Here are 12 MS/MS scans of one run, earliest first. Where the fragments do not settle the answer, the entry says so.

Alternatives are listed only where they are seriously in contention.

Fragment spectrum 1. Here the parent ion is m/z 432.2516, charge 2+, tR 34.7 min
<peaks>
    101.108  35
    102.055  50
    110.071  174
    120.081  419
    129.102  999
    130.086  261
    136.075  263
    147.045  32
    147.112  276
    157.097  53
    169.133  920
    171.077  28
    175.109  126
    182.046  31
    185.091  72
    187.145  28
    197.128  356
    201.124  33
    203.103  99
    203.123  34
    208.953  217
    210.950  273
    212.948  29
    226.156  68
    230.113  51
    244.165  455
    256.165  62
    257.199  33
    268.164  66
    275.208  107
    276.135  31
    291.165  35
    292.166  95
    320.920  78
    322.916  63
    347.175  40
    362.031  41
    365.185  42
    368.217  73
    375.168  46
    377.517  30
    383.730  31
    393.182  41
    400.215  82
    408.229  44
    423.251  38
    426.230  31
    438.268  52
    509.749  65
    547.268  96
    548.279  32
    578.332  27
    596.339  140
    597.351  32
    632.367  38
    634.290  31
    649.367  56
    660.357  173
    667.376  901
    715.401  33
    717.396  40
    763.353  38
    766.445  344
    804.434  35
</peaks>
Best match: PVAGTYKK
Confidence: 0.99
Calculated monoisotopic mass: 862.4913 Da | Matched intensity: 60% | Bond coverage: 6 of 7 | Order not shown by the fragments: G4-T5
Fragment matches: y1 +K (147.112) | y2 +K (275.208) | y3 +Y (438.268) | y5 +GT (596.339) | y6 +A (667.376) | y7 +V (766.445) | y7++ (383.730) | b2 +PV (197.128) | b3 +A (268.164) | b5 +GT (426.230) | b7 +YK (717.396) | y1-H2O (129.102) | y1-NH3 (130.086) | y2-H2O (257.199) | y5-H2O (578.332) | y6-H2O (649.367) | b5-H2O (408.229) | a2 (169.133) | p-H2O++ (423.251) | internal AGT (230.113) | internal YK (292.166) | imm(K) (101.108) | imm(Y) (136.075)

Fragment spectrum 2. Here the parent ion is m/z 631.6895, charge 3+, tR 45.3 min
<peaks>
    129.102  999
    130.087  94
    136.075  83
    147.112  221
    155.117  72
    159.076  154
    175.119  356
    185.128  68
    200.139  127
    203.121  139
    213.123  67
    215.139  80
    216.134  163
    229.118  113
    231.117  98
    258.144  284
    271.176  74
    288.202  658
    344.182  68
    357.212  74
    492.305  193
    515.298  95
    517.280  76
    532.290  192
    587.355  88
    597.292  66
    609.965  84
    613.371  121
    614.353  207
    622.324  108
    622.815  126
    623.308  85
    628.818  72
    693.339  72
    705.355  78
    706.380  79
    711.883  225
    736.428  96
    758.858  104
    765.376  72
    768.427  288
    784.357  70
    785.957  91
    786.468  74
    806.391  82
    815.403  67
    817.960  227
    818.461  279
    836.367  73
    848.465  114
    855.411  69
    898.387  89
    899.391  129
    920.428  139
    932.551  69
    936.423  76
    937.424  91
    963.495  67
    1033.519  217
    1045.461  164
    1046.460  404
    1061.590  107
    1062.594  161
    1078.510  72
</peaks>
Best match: TGVVLSNKM[+15.9949]DKTITVAAK with an M+1 precursor
Confidence: 0.90
Calculated monoisotopic mass: 1891.0448 Da | Matched intensity: 34% | Bond coverage: 5 of 17 | Organism: Bacteroides xylanisolvens | Order not shown by the fragments: T1-G2, S6-A17
Fragment matches: y1 +K (147.112) | y13++ (711.883) | y14++ +L (768.427) | y15++ +V (817.960) | b2 +TG (159.076) | b3 +V (258.144) | b4 +V (357.212) | y1-H2O (129.102) | y1-NH3 (130.087) | y2-H2O (200.139) | y3-H2O (271.176) | y14-CH4SO++ (736.428) | y15-CH4SO++ (785.957) | y15++ 13C (818.461)

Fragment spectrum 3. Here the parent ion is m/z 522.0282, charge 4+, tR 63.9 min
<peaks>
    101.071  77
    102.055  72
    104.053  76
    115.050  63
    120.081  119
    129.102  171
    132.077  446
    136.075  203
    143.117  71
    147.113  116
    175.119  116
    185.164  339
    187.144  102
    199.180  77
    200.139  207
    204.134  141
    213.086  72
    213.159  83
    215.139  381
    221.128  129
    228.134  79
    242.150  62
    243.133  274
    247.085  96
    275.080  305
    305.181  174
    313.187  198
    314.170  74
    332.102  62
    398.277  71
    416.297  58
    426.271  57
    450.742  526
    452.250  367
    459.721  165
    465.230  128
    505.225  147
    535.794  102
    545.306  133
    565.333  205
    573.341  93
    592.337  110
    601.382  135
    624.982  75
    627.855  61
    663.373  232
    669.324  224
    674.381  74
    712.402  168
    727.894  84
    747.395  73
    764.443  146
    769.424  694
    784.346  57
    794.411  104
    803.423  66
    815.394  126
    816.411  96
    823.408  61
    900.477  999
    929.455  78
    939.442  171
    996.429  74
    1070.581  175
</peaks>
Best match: VINLDKD[-18.0106]SEPDIYNAIKR
Confidence: 0.10
Close rivals: VINLD[-18.0106]KDSEPDIYNAIKR, probability 0.10; VINLDKDS[-18.0106]EPDIYNAIKR, probability 0.10; VINLDKDSE[-18.0106]PDIYNAIKR, probability 0.05; another sequence or form, probability 0.65
Same sequence; the site is what is uncertain.
Fragment matches, assuming the first: y1 +R (175.119) | y3 +IK (416.297) | y5 +NA (601.382) | y6 +Y (764.443) | y9++ +PDI (545.306) | y14++ (823.408) | y16+++ +NL (624.982) | b2 +VI (213.159) | y3-NH3++ (200.139) | a2 (185.164) | imm(E) (102.055) | imm(Y) (136.075)

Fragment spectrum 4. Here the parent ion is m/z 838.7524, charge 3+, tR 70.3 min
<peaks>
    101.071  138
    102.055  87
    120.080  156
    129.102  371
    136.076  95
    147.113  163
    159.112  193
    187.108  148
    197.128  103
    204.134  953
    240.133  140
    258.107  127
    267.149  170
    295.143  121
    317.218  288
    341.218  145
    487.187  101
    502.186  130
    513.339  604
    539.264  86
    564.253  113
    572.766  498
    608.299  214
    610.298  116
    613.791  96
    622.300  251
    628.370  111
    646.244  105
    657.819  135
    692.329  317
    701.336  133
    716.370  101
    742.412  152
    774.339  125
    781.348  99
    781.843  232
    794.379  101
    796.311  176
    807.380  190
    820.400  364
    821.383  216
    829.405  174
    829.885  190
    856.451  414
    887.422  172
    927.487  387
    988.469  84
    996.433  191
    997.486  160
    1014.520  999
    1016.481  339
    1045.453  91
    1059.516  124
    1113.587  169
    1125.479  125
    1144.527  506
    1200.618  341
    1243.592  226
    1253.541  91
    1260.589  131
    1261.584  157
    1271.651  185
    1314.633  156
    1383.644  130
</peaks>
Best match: VGDNYD[-18.0106]KIEQVASVSANNDPVIGK
Confidence: 0.40
Close rivals: VGD[-18.0106]NYDKIEQVASVSANNDPVIGK, probability 0.40; another sequence or form, probability 0.20
Same sequence; the site is what is uncertain.
Fragment matches, assuming the first: y1 +K (147.113) | y2 +G (204.134) | y3 +I (317.218) | y3++ (159.112) | y5 +PV (513.339) | y6 +D (628.370) | y7 +N (742.412) | y8 +N (856.451) | y9 +A (927.487) | y10 +S (1014.520) | y11 +V (1113.587) | y12 +S (1200.618) | y13 +A (1271.651) | b6 (646.244) | b7 +K (774.339) | b8 +I (887.422) | b10 +EQ (1144.527) | b10++ (572.766) | b11 +V (1243.592) | b11++ (622.300) | b12 +A (1314.633) | b12++ (657.819) | b13++ +S (701.336) | b15++ +VS (794.379) | y2-NH3 (187.108) | y10-NH3 (997.486) | b10-NH3++ (564.253) | b11-NH3++ (613.791) | b13-H2O (1383.644) | b13-H2O++ (692.329) | b16-NH3++ (821.383) | a2 (129.102) | internal PV (197.128) | internal EQ (258.107) | imm(Q) (101.071) | imm(E) (102.055) | imm(Y) (136.076)

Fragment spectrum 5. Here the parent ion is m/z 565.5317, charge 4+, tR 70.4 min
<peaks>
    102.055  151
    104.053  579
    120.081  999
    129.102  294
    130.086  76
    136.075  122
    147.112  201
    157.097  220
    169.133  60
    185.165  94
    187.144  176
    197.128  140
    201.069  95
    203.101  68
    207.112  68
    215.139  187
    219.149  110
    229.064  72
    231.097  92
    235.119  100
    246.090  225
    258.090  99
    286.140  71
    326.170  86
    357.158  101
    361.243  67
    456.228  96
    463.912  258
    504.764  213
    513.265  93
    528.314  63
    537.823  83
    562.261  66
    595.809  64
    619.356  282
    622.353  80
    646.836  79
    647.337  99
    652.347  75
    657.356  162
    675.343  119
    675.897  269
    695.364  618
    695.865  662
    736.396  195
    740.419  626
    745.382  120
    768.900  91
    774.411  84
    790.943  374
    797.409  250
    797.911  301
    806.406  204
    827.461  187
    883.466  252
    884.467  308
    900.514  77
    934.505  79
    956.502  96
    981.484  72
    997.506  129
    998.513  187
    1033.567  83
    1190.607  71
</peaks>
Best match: VFSDKLTVMDDPHVIGAN[+0.9840]GSR
Confidence: 0.50
Close rivals: another sequence or form, probability 0.50
Fragment matches: y6 (562.261) | y7 +I (675.343) | y8 +V (774.411) | y10++ +PH (504.764) | a2 (219.149) | imm(M) (104.053) | imm(F) (120.081)

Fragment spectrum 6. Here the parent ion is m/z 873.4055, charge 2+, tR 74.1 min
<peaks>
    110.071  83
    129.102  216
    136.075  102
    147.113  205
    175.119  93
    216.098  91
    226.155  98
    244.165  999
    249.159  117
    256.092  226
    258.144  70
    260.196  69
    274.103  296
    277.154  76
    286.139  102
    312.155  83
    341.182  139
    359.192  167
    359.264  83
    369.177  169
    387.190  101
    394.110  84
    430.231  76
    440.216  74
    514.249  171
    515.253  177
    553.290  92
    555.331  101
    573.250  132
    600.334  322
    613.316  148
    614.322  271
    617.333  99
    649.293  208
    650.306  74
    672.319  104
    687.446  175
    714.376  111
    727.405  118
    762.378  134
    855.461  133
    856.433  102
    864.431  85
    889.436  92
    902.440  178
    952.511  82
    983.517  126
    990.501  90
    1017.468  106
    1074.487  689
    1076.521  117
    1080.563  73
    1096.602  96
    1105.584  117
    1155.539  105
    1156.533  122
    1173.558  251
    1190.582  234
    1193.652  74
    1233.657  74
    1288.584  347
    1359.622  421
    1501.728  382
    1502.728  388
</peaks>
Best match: N[+0.9840]GTIADVGDGMNPNIEK
Confidence: 0.98
Calculated monoisotopic mass: 1744.7938 Da | Matched intensity: 42% | Bond coverage: 10 of 16 | Order not shown by the fragments: N1-T3, G10-M11, P13-E16
Fragment matches: y1 +K (147.113) | y5 (600.334) | y6 +N (714.376) | y8 +GM (902.440) | y9 +D (1017.468) | y10 +G (1074.487) | y11 +V (1173.558) | y12 +D (1288.584) | y13 +A (1359.622) | b3 +N[+0.9840]GT (274.103) | b4 +I (387.190) | b6 +AD (573.250) | b7 +V (672.319) | y1-H2O (129.102) | y2-H2O (258.144) | y11-H2O (1155.539) | y11-NH3 (1156.533) | b3-H2O (256.092) | b4-H2O (369.177) | b5-H2O (440.216) | a4 (359.192) | internal ADV (286.139)

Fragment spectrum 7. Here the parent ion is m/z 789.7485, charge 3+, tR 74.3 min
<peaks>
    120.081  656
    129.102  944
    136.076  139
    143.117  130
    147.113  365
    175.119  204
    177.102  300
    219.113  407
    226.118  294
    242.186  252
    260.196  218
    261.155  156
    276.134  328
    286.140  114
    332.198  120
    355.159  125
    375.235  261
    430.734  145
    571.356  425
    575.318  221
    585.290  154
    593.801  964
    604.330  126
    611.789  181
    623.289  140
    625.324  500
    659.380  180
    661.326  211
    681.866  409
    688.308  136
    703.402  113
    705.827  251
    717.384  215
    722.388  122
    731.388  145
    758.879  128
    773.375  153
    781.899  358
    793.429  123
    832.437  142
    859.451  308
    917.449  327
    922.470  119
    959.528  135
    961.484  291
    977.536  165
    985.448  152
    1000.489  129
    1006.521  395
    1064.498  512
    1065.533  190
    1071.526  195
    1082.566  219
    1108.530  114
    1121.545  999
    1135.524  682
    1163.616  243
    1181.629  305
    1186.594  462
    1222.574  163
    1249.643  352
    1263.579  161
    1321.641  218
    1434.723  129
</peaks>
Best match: GFPIVLHGSSSVPQEEVETINK
Confidence: 0.90
Calculated monoisotopic mass: 2366.2118 Da | Matched intensity: 33% | Bond coverage: 8 of 21 | Order not shown by the fragments: G1-S11, P13-Q14, E18-I20
Fragment matches: y1 +K (147.113) | y2 +N (261.155) | y5 +ETI (604.330) | y6 +V (703.402) | y7 +E (832.437) | y8 +E (961.484) | y10 +PQ (1186.594) | y10++ (593.801) | b11 (1082.566) | b12 +V (1181.629) | y1-H2O (129.102) | y9-H2O (1071.526) | y10-NH3++ (585.290) | b12-H2O (1163.616) | a2 (177.102) | internal PQE (355.159) | imm(F) (120.081)

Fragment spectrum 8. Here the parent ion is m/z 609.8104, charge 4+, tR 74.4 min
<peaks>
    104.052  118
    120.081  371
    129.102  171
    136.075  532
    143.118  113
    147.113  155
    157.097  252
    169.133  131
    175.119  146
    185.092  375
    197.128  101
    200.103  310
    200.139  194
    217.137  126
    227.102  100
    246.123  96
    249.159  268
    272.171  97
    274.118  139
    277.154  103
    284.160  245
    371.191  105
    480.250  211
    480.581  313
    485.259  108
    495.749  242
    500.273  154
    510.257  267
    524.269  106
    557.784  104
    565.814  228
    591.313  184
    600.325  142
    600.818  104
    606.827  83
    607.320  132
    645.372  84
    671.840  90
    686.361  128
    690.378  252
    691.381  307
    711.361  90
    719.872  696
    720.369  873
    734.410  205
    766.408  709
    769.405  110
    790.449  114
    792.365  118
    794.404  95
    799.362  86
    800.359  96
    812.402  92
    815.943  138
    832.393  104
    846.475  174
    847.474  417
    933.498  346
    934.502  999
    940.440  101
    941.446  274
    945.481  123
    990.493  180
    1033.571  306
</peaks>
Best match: MDNDIPLVVPEVN[+0.9840]AADAKDRPR
Confidence: 0.85
Close rivals: another sequence or form, probability 0.15
Calculated monoisotopic mass: 2435.2115 Da | Matched intensity: 16% | Bond coverage: 8 of 21 | Organism: Bacteroides intestinalis | Order not shown by the fragments: M1-L7, A14-R20
Fragment matches: y1 +R (175.119) | y2 +P (272.171) | y9++ (500.273) | y10++ +N[+0.9840] (557.784) | y11++ +V (607.320) | y12++ +E (671.840) | y13++ +P (720.369) | y13+++ (480.581) | b7 (799.362) | y13-H2O++ (711.361) | imm(M) (104.052)

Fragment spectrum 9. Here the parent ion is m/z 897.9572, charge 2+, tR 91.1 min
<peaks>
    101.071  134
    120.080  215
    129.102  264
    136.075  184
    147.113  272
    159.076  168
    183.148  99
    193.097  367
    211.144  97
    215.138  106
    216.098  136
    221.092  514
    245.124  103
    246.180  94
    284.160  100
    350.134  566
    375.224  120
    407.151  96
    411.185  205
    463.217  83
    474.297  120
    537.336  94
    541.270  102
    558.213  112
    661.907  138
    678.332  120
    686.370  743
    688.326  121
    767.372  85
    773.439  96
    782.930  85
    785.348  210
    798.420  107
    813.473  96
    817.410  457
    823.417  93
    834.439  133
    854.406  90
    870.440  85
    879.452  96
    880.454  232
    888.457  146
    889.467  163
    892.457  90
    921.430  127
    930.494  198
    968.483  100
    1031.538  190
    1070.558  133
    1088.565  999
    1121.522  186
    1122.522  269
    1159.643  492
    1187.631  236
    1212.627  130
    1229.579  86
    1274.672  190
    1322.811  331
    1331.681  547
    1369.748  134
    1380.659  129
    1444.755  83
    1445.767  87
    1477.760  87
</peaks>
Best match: GYEIGSVGTIMPDVEVK with an M+1 precursor
Confidence: 0.99
Calculated monoisotopic mass: 1792.8917 Da | Matched intensity: 54% | Bond coverage: 13 of 16 | Order not shown by the fragments: G1-Y2, P12-V14
Fragment matches: y1 +K (147.113) | y2 +V (246.180) | y3 +E (375.224) | y6 +PDV (686.370) | y7 +M (817.410) | y8 +I (930.494) | y9 +T (1031.538) | y10 +G (1088.565) | y11 +V (1187.631) | y12 +S (1274.672) | y13 +G (1331.681) | y14 +I (1444.755) | b2 +GY (221.092) | b3 +E (350.134) | b4 +I (463.217) | y1-H2O (129.102) | y10-H2O (1070.558) | b7-H2O (688.326) | a2 (193.097) | internal GT (159.076) | internal TI (215.138) | imm(Y) (136.075) | y14 13C (1445.767)

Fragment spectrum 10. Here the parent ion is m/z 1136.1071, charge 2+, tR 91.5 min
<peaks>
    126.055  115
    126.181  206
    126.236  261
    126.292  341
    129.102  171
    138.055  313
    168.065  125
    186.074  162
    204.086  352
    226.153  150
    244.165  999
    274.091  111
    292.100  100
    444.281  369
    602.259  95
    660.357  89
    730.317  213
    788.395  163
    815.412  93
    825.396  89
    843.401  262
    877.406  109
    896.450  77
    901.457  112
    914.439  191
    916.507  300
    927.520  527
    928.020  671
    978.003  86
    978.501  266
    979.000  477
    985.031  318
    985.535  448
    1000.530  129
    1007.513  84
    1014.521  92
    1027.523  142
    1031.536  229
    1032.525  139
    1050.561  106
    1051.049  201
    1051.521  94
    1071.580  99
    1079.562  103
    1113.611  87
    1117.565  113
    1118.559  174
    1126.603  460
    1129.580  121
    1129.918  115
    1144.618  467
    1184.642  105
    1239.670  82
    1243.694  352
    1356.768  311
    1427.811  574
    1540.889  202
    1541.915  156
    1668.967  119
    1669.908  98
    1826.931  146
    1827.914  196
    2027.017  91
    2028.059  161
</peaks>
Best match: LGMN[+0.9840]GQQIALVLDKQTDSLPK with an M+1 precursor
Confidence: 0.90
Calculated monoisotopic mass: 2269.1988 Da | Matched intensity: 55% | Bond coverage: 14 of 20 | Order not shown by the fragments: L1-G2, G5-Q6, K14-Q15, T16-D17, S18-L19, P20-K21
Fragment matches: y2 +PK (244.165) | y4 +SL (444.281) | y6 +TD (660.357) | y8 +KQ (916.507) | y9 +D (1031.536) | y10 +L (1144.618) | y11 +V (1243.694) | y12 +L (1356.768) | y13 +A (1427.811) | y14 +I (1540.889) | y17++ +GQQ (927.520) | y18++ +N[+0.9840] (985.031) | y19++ +M (1050.561) | b6 (602.259) | b7 +Q (730.317) | b8 +I (843.401) | b9 +A (914.439) | b10 +L (1027.523) | b12 +VL (1239.670) | b17 (1826.931) | y1-H2O (129.102) | y2-H2O (226.153) | b8-H2O (825.396) | a8 (815.412) | y17++ 13C (928.020) | y18++ 13C (985.535)

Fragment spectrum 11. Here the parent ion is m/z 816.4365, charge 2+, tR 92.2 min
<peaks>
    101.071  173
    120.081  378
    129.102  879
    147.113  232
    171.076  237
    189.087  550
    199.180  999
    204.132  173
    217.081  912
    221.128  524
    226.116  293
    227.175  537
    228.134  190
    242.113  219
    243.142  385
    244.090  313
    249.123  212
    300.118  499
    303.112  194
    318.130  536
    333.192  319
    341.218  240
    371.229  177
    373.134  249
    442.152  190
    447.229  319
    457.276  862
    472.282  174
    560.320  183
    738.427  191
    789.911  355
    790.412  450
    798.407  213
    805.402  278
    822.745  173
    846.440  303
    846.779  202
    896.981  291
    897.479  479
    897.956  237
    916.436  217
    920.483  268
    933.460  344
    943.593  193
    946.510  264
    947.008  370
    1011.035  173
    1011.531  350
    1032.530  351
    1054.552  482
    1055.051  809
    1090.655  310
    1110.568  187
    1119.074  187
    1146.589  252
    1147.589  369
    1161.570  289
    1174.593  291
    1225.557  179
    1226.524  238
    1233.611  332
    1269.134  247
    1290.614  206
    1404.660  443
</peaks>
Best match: MGNLKDLASMIPGVGK with an M+1 precursor
Confidence: 0.55
Close rivals: another sequence or form, probability 0.45
Fragment matches: y1 +K (147.113) | y2 +G (204.132) | y5 +PGV (457.276) | b3 +MGN (303.112) | b11 (1174.593) | y1-H2O (129.102)

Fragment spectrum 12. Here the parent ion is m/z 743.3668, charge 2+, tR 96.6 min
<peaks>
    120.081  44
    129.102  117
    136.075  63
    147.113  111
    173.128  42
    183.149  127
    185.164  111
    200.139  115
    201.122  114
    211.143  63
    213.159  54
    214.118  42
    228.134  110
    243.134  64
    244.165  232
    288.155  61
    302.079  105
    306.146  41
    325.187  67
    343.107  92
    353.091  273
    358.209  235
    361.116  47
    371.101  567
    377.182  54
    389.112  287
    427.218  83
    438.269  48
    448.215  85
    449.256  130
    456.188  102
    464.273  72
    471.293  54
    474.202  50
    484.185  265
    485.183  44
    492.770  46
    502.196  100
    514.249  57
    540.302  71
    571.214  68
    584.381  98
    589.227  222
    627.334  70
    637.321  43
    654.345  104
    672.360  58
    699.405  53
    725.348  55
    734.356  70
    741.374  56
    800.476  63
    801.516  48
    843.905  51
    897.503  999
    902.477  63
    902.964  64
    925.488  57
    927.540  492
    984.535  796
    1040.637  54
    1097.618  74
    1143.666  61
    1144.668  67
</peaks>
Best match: C[+39.9949]GTSLSPTDLINPK
Confidence: 0.70
Close rivals: another sequence or form, probability 0.30
Fragment matches: y1 +K (147.113) | y2 +P (244.165) | y3 +N (358.209) | y4 +I (471.293) | y5 +L (584.381) | y6 +D (699.405) | y8 +PT (897.503) | y8++ (449.256) | y9 +S (984.535) | y9++ (492.770) | y10 +L (1097.618) | b3 +C[+39.9949]GT (302.079) | b4 +S (389.112) | b5 +L (502.196) | b6 +S (589.227) | y1-H2O (129.102) | y10-H2O++ (540.302) | b4-H2O (371.101) | b5-H2O (484.185) | b6-H2O (571.214) | a4 (361.116) | a5 (474.202) | p-H2O++ (734.356) | internal SL-CO (173.128) | internal IN-CO (200.139) | internal SL (201.122) | internal IN (228.134) | internal SLS (288.155) | internal INP (325.187) | internal PTDL (427.218) | internal LINP (438.269) | internal PTDLIN (654.345)

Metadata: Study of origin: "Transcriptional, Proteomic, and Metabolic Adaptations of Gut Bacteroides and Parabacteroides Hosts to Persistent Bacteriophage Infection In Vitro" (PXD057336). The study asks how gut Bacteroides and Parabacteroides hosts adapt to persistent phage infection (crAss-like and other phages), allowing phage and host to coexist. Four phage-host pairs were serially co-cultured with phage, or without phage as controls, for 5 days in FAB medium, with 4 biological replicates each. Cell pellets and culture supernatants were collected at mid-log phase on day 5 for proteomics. For digestion, trypsin was used. Setup: Orbitrap Exploris 480, HCD.